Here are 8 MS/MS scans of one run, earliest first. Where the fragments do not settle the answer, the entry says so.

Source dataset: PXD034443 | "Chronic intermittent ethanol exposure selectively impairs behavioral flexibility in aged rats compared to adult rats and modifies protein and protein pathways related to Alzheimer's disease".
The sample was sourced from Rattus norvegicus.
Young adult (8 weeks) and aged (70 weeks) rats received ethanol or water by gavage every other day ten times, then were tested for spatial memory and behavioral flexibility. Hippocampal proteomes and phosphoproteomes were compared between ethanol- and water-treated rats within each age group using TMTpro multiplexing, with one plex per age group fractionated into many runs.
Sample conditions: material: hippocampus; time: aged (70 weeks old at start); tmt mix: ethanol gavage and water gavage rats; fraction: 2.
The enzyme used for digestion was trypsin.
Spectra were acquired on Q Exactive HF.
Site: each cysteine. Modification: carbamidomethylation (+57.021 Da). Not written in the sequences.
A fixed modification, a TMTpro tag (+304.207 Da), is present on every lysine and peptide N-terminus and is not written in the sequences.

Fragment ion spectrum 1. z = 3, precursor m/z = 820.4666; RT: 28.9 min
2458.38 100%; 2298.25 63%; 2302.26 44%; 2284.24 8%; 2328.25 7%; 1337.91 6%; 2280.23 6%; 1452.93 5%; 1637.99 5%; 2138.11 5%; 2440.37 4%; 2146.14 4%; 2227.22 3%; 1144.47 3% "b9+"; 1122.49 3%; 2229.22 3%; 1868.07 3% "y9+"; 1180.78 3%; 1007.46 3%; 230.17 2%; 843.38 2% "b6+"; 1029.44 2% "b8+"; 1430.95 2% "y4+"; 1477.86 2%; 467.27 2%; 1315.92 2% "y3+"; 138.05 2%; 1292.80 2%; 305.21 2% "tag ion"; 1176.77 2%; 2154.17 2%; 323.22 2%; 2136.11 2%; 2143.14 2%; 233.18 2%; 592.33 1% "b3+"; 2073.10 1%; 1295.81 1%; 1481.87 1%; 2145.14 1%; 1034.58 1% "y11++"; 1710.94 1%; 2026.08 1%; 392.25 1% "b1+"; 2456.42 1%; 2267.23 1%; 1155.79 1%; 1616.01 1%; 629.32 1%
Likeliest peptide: SAEGGDADDKKK with a sodium ion in place of a proton (+21.982 Da); the site is not settled
Match confidence: toss-up
Not ruled out: -

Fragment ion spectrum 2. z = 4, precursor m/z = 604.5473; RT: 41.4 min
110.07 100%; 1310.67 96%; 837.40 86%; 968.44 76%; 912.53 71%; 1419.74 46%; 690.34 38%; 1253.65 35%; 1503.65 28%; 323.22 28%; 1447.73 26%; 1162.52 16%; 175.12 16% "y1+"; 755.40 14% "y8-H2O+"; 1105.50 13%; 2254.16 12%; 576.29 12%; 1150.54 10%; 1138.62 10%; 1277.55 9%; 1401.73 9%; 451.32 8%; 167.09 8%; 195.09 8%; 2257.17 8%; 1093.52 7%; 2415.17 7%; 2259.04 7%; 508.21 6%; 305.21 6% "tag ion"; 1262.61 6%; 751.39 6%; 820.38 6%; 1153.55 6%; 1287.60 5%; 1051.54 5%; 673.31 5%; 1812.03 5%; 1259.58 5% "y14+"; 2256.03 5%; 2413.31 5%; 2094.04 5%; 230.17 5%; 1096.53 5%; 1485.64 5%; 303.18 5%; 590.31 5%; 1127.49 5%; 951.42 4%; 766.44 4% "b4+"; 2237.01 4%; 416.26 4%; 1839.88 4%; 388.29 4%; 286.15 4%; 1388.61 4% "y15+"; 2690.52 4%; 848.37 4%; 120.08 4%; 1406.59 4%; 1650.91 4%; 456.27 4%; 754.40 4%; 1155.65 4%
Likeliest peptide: YLQGM[+15.9949]LEAGEGGDRPGSGGSR with an M+1 precursor
Match confidence: toss-up
Not ruled out: -

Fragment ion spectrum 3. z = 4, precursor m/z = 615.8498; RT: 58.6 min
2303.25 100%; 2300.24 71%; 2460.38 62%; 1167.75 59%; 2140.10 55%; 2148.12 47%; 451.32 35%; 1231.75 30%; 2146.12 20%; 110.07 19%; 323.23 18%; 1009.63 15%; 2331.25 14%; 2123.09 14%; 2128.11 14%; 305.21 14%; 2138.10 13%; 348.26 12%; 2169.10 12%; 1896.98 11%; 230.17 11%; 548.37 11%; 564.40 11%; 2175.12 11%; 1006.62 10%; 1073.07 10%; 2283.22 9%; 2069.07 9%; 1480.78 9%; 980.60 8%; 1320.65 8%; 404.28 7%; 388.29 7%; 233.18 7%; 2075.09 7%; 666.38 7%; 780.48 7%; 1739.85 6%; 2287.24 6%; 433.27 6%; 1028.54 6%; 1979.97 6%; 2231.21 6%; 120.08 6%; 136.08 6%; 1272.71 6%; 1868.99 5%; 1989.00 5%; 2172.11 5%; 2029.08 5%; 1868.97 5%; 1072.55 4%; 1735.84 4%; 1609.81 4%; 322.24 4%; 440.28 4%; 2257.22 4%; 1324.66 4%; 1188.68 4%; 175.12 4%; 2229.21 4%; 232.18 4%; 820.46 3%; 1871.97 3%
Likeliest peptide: unidentified

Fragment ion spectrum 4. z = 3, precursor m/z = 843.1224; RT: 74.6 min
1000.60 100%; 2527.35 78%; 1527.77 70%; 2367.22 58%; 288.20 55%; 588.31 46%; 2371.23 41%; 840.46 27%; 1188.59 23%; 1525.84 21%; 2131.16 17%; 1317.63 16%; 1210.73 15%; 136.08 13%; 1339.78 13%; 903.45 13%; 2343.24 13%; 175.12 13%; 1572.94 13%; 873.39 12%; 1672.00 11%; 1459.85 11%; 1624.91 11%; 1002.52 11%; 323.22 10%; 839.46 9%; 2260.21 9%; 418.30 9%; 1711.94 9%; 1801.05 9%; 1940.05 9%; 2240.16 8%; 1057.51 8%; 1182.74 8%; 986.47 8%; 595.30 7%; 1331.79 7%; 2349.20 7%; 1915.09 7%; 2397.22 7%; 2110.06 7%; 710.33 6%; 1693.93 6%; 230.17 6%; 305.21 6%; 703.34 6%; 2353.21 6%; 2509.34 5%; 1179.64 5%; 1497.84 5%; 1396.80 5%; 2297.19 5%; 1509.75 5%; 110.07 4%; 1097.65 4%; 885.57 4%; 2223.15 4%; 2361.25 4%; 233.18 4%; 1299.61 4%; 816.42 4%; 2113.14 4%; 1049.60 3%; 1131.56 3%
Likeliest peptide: unassigned

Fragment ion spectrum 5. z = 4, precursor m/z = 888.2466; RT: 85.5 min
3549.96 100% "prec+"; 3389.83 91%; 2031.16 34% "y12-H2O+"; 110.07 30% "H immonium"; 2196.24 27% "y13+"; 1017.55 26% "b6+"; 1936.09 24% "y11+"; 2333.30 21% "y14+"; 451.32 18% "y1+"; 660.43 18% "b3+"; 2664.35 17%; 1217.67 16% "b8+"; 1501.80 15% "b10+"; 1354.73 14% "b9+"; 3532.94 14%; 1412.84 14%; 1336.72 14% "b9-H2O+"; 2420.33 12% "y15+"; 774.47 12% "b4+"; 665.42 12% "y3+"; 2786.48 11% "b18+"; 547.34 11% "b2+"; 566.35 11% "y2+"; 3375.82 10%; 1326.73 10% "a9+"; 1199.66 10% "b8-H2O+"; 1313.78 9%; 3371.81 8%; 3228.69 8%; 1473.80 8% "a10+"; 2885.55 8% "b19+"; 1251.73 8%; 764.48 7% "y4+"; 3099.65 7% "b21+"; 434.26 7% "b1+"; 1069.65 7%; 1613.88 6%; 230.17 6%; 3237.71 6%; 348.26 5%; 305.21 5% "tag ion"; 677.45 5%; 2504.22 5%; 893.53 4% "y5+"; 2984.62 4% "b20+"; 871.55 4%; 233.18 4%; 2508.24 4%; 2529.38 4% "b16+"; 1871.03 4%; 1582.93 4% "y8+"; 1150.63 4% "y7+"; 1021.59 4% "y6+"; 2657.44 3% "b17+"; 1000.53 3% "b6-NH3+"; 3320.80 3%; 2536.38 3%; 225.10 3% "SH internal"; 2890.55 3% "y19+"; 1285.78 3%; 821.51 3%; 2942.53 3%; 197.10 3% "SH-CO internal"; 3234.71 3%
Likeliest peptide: ELINNELSHFLE[-18.0106]EIKEQEVVDK
Match confidence: toss-up
Not ruled out: ELINNELSHFLEE[-18.0106]IKEQEVVDK (toss-up)
Protein's organism: Rattus norvegicus

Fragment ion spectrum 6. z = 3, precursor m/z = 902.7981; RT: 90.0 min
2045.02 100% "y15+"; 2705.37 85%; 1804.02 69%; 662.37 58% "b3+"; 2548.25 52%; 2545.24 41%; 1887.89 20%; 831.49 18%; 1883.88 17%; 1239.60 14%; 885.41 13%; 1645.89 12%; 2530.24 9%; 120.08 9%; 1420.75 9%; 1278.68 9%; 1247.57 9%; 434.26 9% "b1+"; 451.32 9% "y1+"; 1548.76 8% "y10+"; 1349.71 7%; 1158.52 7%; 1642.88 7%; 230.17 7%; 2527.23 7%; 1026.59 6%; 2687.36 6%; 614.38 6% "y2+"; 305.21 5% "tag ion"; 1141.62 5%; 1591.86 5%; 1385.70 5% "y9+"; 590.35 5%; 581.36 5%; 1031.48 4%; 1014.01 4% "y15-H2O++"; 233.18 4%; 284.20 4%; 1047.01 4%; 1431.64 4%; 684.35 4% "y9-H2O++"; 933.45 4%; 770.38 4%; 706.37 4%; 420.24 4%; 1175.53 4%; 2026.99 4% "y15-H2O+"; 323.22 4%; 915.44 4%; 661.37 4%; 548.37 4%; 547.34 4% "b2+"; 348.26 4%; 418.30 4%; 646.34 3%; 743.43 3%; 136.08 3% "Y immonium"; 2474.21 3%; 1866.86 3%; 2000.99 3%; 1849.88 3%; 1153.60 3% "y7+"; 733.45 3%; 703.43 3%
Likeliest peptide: EIDPGTQLYTMTSSLEYK + a sodium ion in place of a proton (+21.982 Da) (site open)
Match confidence: toss-up
Not ruled out: -

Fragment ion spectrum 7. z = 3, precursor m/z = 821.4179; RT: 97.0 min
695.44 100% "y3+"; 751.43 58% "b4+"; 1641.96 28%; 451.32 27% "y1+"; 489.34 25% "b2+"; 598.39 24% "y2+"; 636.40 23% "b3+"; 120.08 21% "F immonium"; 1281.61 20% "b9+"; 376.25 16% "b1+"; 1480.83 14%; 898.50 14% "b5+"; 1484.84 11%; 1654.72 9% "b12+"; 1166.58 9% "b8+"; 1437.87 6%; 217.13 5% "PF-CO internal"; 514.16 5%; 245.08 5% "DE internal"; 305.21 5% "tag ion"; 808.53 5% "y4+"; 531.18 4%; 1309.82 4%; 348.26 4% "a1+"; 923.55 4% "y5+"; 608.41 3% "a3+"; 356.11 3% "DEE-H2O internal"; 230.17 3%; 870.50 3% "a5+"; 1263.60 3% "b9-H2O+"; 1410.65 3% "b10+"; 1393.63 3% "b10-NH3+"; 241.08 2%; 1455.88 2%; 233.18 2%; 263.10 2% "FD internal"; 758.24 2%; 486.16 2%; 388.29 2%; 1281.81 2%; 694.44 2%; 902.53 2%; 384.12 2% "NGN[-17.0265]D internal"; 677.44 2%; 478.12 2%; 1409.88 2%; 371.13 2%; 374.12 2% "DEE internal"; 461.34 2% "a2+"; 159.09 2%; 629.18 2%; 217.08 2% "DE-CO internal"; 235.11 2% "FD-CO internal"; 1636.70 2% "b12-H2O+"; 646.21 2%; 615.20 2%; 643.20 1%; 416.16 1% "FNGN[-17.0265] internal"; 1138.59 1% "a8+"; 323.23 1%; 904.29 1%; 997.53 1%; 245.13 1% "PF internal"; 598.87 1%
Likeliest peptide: ALFDFNGN[-17.0265]DEEDLPFK
Match confidence: long shot
Not ruled out: ALFDFN[-17.0265]GNDEEDLPFK (long shot)

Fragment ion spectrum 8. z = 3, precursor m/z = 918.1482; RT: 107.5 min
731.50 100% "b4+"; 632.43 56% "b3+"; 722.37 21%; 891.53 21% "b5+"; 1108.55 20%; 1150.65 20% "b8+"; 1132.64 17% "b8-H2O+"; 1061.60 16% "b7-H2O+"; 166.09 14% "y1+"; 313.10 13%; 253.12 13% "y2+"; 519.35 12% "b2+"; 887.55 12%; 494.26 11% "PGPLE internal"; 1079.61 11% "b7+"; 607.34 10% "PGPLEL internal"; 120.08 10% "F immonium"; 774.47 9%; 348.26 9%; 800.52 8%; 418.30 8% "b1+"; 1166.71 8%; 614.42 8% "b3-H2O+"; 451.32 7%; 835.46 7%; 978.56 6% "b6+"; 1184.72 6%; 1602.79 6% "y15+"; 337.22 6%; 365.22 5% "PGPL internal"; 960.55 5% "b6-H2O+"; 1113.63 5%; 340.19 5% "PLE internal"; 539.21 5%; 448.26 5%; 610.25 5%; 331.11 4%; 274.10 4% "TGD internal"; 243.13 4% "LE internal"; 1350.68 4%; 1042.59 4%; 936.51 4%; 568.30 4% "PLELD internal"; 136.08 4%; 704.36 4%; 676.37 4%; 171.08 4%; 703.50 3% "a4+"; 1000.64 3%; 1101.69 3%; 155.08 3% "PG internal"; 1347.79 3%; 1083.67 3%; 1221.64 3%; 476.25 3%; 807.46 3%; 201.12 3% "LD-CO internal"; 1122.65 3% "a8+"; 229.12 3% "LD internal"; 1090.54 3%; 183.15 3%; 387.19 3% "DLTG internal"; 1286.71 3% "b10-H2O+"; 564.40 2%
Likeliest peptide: LTLVCSTAPGPLELDLTGDLESF
Match confidence: very likely
Not ruled out: -
Mass error: +0.5 ppm; Share of listed intensity explained: 65%; Protein's organism: Rattus norvegicus; Cleavage: one end was not made by the enzyme